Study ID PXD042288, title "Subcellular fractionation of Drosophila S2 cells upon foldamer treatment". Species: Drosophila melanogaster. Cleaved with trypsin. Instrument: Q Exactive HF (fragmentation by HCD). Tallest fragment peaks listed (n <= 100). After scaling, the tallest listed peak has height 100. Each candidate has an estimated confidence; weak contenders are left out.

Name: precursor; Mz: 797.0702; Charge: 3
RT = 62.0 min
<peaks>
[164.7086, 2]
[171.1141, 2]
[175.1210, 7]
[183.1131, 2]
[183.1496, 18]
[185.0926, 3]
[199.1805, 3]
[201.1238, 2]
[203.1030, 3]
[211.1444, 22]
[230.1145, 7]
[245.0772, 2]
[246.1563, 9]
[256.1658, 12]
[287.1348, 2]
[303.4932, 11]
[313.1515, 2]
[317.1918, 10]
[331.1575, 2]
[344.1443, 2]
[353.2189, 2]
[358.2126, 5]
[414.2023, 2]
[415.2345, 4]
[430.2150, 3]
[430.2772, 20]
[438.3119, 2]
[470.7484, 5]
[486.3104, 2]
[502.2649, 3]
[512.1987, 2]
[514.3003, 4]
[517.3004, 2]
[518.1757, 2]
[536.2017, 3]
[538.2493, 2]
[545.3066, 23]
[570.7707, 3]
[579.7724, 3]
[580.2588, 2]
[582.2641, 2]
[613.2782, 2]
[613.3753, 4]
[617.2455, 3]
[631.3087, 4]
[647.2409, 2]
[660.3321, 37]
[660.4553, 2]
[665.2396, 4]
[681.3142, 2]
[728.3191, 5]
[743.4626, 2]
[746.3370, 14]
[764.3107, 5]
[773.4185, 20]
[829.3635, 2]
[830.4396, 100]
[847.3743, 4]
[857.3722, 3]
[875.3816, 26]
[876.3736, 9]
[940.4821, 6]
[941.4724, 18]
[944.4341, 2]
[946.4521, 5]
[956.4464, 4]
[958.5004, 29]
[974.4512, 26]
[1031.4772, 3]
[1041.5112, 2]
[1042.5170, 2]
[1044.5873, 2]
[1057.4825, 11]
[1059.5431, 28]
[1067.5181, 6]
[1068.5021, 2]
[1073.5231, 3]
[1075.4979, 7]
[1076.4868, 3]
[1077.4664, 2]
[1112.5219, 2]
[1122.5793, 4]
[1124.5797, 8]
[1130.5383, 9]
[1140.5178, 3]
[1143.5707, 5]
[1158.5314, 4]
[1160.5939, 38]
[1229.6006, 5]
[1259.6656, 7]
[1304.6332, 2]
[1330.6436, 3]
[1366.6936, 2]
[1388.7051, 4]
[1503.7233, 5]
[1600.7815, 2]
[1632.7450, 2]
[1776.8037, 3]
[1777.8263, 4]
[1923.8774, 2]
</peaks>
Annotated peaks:
175.1210  y1
246.1563  y2
317.1918  y3
430.2772  y4
545.3066  y5
660.3321  y6
773.4185  y7
830.4396  y8
958.5004  y9
1059.5431  y10
1160.5939  y11
1259.6656  y12
1388.7051  y13
1503.7233  y14
1632.7450  y15
1776.8037  y17
1923.8774  y18
1067.5181  y20²⁺
256.1658  b3
353.2189  b4
613.3753  b6
1130.5383  b11
1229.6006  b12
1330.6436  b13
940.4821  y9-H2O
941.4724  y9-NH3
470.7484  y9-H2O²⁺
1042.5170  y10-NH3
1143.5707  y11-NH3
1112.5219  b11-H2O
171.1141  int GL
183.1131  int VT-H2O
183.1496  int PL-CO
185.0926  int TT-H2O
201.1238  int VT
203.1030  int TT
211.1444  int PL
230.1145  int TQ
245.0772  int ED
287.1348  int TQG
344.1443  int DEV
358.2126  int PLF
414.2023  int QGLD
415.2345  int PLFG
502.2649  int PLFGS
631.3087  int PLFGSE
Shortlist: {"GVVPLFGSEDEVTTQGLDDLAAR": 0.99}
PTMs: none
Chemical formula: C103H165N27O38
Intensity explained: 68%
Backbone bonds with an ion: 19 of 22
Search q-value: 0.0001